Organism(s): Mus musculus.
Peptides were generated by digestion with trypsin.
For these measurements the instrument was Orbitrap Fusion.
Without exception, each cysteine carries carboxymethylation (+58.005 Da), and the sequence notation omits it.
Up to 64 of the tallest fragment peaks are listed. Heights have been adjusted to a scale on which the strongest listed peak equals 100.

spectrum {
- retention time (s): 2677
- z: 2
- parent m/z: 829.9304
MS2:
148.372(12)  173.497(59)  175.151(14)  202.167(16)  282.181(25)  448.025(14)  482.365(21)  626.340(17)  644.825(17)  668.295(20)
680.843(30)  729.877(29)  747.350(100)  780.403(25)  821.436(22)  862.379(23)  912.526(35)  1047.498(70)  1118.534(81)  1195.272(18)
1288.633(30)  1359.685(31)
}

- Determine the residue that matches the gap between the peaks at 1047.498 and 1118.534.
  Subtraction gives 71.036, which matches the residue mass of alanine (A) (71.037).

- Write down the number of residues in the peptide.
  16 residues.

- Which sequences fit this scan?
  VTVAGLAGKDPVQCSR, 0.99

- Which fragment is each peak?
  747.350  y6
862.379  y7
1047.498  y9
1118.534  y10
1288.633  y12
644.825  y12^2+
1359.685  y13
729.877  y14^2+
780.403  y15^2+
912.526  b10
282.181  b3-18

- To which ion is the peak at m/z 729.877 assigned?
  m/z 729.877 is y14^2+: the last 14 residues (VAGLAGKDPVQCSR), charge 2+.

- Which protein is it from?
  Parkinson disease protein 7 homolog (Park7, Q99LX0), residues 33 to 48.

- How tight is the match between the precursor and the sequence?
  With a calculated m/z of 829.9302, the error comes to +0.3 ppm.